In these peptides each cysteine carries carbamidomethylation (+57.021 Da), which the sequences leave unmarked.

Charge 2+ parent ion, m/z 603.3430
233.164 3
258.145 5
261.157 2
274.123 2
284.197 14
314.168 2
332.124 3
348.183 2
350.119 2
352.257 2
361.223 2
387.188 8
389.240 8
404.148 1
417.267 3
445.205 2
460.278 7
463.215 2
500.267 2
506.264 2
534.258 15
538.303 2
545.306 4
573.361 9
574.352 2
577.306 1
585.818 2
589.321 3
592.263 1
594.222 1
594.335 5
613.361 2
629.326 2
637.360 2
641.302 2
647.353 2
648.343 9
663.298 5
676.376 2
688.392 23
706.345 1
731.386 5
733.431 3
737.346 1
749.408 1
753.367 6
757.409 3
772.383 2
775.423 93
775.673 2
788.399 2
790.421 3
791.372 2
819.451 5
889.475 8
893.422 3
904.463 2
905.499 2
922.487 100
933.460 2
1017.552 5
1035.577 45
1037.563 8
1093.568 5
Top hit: GILFSDIAIEK (confidence 99%)
Modifications: none
Elemental formula: C56H92N12O17
Explained intensity: 68%
Bonds covered: 7 of 10
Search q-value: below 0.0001
Observed mass: 1204.671 Da
Order taken from the database: G1-I2, I9-K11
Fragment assignments: 258.145 is y2-H2O; 284.197 is b3; 387.188 is internal SDIA; 389.240 is y3; 460.278 is y4; 573.361 is y5; 594.335 is p-H2O(2+); 688.392 is y6; 757.409 is y7-H2O; 775.423 is y7; 922.487 is y8; 1017.552 is y9-H2O; 1035.577 is y9

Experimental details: The sample was sourced from Flavobacterium johnsoniae. Digest: trypsin. Data acquired on timsTOF Pro.